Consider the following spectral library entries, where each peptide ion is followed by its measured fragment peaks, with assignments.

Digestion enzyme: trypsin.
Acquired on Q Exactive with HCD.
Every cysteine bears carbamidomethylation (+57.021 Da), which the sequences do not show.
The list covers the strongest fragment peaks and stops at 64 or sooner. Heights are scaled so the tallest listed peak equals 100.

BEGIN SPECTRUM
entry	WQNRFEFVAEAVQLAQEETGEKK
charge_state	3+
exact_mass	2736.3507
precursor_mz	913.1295
Peak m/z,Int.,Ion
201.09,11,int(AE)
201.12,7,
228.13,11,int(VQ)
242.15,7,int(QL)
272.12,13,int(AEA)
275.21,10,y2
461.27,11,y4
504.74,14,b7^2+
510.25,10,y9^2+
540.27,15,
554.27,18,b8^2+
562.32,18,y5
566.80,9,y10^2+
589.79,22,b9^2+
604.78,8,
621.82,8,y11-H2O^2+
622.31,18,y11-NH3^2+
630.82,13,y11^2+
640.30,19,
646.31,7,
654.31,64,b10^2+
657.42,8,
676.34,10,
680.36,14,y12^2+
681.32,11,b11-NH3^2+
689.83,74,b11^2+
691.36,17,y6
715.88,7,y13^2+
739.36,14,b12^2+
758.33,8,
792.38,7,
803.40,19,b13^2+
811.92,16,
812.42,54,
820.41,23,y7
859.93,8,b14^2+
860.44,12,
861.40,18,b6
863.42,7,
907.45,14,p-NH3^3+
916.48,8,
930.45,7,y8-H2O
931.44,16,y8-NH3
948.46,39,y8
1001.48,8,y9-H2O
1008.47,19,b7
1019.50,100,y9
1079.53,10,b18-H2O^2+
1107.54,35,b8
1115.55,7,
1132.58,59,y10
1178.58,21,b9
1207.57,8,
1242.64,16,y11-H2O
1243.62,31,y11-NH3
1260.64,50,y11
1271.62,8,
1307.61,24,b10
1359.71,20,y12
1378.66,35,b11
1430.75,10,y13
1477.72,28,b12
1605.78,10,b13
1630.83,7,y15
END SPECTRUM
Confidence: very high

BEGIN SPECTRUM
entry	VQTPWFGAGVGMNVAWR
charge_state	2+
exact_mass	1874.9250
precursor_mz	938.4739
Peak m/z,Int.,Ion
129.10,8,
136.08,23,
143.12,8,int(VA-CO)
159.09,15,immonium W
171.11,11,int(VA)
175.12,34,y1
183.15,9,
199.18,12,
201.12,10,
211.11,9,b2-NH3
228.13,57,b2
229.12,9,
232.14,15,
245.11,10,
256.15,18,int(PW-CO)
284.14,37,int(PW)
288.20,11,
329.18,26,b3
341.22,16,
361.20,8,y2
431.21,12,int(PWF)
432.24,16,y3
531.29,9,
532.22,17,
559.27,18,int(PWFGA)
636.31,12,
646.30,28,
655.40,9,
715.35,10,
728.36,8,
728.86,8,
741.37,10,b6-H2O
758.35,14,
759.38,9,b6
774.38,53,y14^2+
776.39,9,y6
808.40,14,
815.90,19,y15-H2O^2+
824.91,30,y15^2+
833.41,64,y7
871.42,12,
932.48,16,y8
945.50,9,
989.50,50,y9
1007.40,11,
1008.39,13,
1060.54,21,y10
1076.54,9,
1087.52,10,
1106.47,14,
1107.48,21,
1117.56,100,y11
1219.57,8,
1220.57,14,
1264.63,60,y12
1271.63,23,
1314.63,11,
1349.60,13,
1420.65,21,
1450.70,17,y13
1455.71,13,
1456.71,16,
1547.76,62,y14
1648.80,22,y15
END SPECTRUM
Confidence: very high

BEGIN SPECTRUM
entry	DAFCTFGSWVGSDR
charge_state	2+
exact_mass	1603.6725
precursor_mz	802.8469
Peak m/z,Int.,Ion
120.08,100,immonium F
129.10,12,
133.04,13,immonium C(cam)
136.08,30,
143.12,10,
148.06,8,
157.13,10,
159.08,12,a2
165.10,10,
169.10,7,
175.12,48,y1
185.13,11,
187.07,21,b2
187.14,17,
201.12,45,
214.12,9,
215.14,23,
228.13,7,
229.12,49,
240.10,8,
243.13,21,
245.11,7,
258.11,19,
259.09,11,
273.12,9,y2-NH3
276.12,10,
288.20,13,
289.12,9,
300.16,7,
308.11,11,
311.14,7,
318.15,9,
334.14,25,b3
342.20,22,
351.17,7,
361.14,26,
378.20,8,
434.20,44,y4
471.25,17,
514.30,21,
533.27,22,y5
601.33,14,
603.21,13,
669.34,14,
688.37,22,
706.36,17,
719.35,18,y6
784.46,94,
806.38,18,y7
816.42,16,
819.44,11,
863.40,66,y8
890.48,30,
970.54,16,
987.49,10,
1010.47,51,y9
1017.46,9,
1034.49,27,
1060.59,10,
1111.52,52,y10
1133.56,25,
1162.53,9,
1262.60,19,
1271.55,25,y11
END SPECTRUM
Confidence: very high

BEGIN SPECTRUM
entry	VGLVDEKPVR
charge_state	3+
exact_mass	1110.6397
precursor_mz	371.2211
Peak m/z,Int.,Ion
82.60,2,
84.08,11,immonium K-NH3
86.10,82,immonium L/I
91.06,8,
96.77,9,
104.05,2,
112.09,3,immonium R-NH3
120.08,8,
129.10,44,a2
143.12,54,int(GL-CO)
157.10,16,b2
157.13,41,
158.09,3,y1-NH3
171.11,44,int(GL)
171.15,46,
175.12,37,y1
185.13,13,
185.16,17,int(LV-CO)
187.11,3,int(VD-CO)
188.05,2,
197.13,2,int(PV)
199.14,20,
201.12,3,
213.16,8,int(LV)
215.10,8,int(VD)
222.12,3,
225.16,10,
240.13,15,
244.07,2,
249.67,2,
250.17,3,y4^2+
258.09,8,
268.98,2,
270.18,16,b3
272.12,2,
285.01,27,
288.20,8,
305.69,19,y5-H2O^2+
314.69,16,y5^2+
353.23,2,y3-H2O
354.22,10,y3-NH3
355.07,50,
385.21,8,int(GLVD)
412.74,2,y7-H2O^2+
417.25,2,
421.74,64,y7^2+
437.21,2,
470.31,4,
471.31,2,
478.28,25,y8^2+
488.28,7,
498.34,8,
499.34,26,y4
506.79,100,y9^2+
522.26,3,
541.35,55,
559.32,50,
611.35,2,y5-NH3
628.38,32,y5
640.41,3,
641.41,6,
726.38,2,y6-NH3
743.40,81,y6
842.47,32,y7
END SPECTRUM
Confidence: very high

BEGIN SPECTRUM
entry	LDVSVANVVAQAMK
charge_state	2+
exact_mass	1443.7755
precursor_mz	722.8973
Peak m/z,Int.,Ion
103.50,5,
120.08,5,
129.10,4,y1-H2O
147.11,8,y1
159.11,6,int(VS-CO)
169.10,4,int(VS-H2O)
183.11,6,
187.11,18,int(VS)
201.12,12,a2
215.10,5,int(DV)
229.12,47,b2
258.14,4,int(SVA)
268.17,8,
278.15,9,y2
282.18,6,
284.12,8,int(DVS-H2O)
285.15,7,int(VAN)
300.15,4,
300.19,3,a3
302.13,5,int(DVS)
328.19,15,b3
349.19,15,y3
370.20,4,
379.20,3,
382.23,3,
383.19,9,
384.23,6,int(VANV)
397.21,47,b4-H2O
415.22,18,b4
453.24,5,
454.23,4,
460.22,5,y4-NH3
469.27,4,
471.25,4,
472.24,4,
477.25,12,y4
486.29,4,a5
496.28,9,b5-H2O
514.28,4,b5
548.29,34,y5
553.30,3,
567.31,7,b6-H2O
583.32,6,
628.38,5,
637.33,4,
647.35,44,y6
654.35,4,
701.39,3,
746.42,17,y7
798.44,5,b8
830.46,5,
831.49,6,
860.47,45,y8
862.46,3,
914.46,4,
931.50,100,y9
942.46,4,
943.52,3,
1030.57,25,y10
1100.56,4,
1117.60,47,y11
1119.59,4,
1216.67,8,y12
1331.68,5,
END SPECTRUM
Confidence: very high